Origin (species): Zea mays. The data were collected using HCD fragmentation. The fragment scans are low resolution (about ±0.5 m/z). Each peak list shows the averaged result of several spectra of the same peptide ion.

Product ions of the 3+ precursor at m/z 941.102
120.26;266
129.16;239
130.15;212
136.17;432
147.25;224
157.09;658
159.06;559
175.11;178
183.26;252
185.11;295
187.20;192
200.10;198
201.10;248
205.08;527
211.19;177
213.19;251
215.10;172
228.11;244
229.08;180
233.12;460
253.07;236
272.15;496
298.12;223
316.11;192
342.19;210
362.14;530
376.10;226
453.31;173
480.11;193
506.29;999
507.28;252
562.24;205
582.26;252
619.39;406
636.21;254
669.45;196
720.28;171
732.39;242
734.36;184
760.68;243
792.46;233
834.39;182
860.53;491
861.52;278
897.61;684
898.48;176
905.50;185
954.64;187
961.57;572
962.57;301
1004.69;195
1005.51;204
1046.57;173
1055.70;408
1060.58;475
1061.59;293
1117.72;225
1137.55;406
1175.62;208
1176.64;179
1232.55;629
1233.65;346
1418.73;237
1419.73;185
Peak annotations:
mz,ion
506.29,y4
897.61,y16^2
157.09,y1-18
1232.55,y12
961.57,y9
159.06,Imm-W
362.14,b3
205.08,a2
272.15,y2
860.53,y8
1060.58,y10
233.12,b2
136.17,Imm-Y
619.39,y5
1137.55,y20^2
1233.65,y12 M+1
962.57,y9 M+1
1061.59,y10 M+1
861.52,y8 M+1
507.28,y4 M+1
732.39,y6
1418.73,y13
1175.62,y11
1005.51,y18^2
1419.73,y13 M+1
1176.64,y11 M+1
175.11,y1
215.10,b2-18
Rank 1: TMEWYTTN(deam)PDYWGDVTGALLPHPR
Match confidence: 99%
Calculated mass: 2820.2854 Da
Matched intensity: 59%